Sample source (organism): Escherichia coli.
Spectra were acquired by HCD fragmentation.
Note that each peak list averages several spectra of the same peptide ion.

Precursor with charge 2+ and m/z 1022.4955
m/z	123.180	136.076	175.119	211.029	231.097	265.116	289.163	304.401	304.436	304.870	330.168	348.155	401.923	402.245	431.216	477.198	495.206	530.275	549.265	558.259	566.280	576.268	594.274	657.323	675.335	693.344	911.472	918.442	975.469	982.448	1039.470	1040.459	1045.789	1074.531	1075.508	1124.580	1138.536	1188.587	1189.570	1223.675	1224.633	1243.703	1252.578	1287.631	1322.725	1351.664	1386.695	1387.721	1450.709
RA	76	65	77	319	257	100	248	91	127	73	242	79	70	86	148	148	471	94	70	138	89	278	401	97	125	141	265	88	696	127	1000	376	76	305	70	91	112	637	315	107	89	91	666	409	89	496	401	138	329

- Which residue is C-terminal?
  R (arginine).

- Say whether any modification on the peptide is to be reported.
  Yes, record oxidation on M13 and oxidation on M15.

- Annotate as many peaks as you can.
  {"y1+ +R": 175.119, "y3+ +GG": 289.163, "y4+ +L": 402.245, "y9+": 982.448, "y10+ +G": 1039.470, "y11+ +V": 1138.536, "y12+ +N": 1252.578, "y13+ +V": 1351.664, "y14+ +V": 1450.709, "b2+ +YT": 265.116, "b4+ +TE": 495.206, "b5+ +V": 594.274, "b6+ +V": 693.344, "y9-CH4SO+": 918.442, "y10-CH4SO+": 975.469, "y11-CH4SO+": 1074.531, "y12-CH4SO+": 1188.587, "y13-CH4SO+": 1287.631, "b3-H2O+": 348.155, "b4-H2O+": 477.198, "b5-H2O+": 576.268, "b6-H2O+": 675.335, "a5+": 566.280, "TE internal": 231.097, "TEV internal": 330.168, "TTEV internal": 431.216, "imm(Y)": 136.076, "y10+ 13C": 1040.459}

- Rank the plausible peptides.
  YTTEVVVNVGGTM[Oxidation]QM[Oxidation]LGGR, probability 99%

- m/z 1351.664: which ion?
  m/z 1351.664 represents y13+, namely the last 13 residues (VNVGGTMQMLGGR), charge 1+.

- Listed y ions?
  y1, y3, y4, y9, y10, y11, y12, y13 and y14.

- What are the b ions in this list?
  b2, b4, b5 and b6.

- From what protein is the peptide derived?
  Single-stranded DNA-binding protein (ssb, P0AGE0), residues 98 to 116.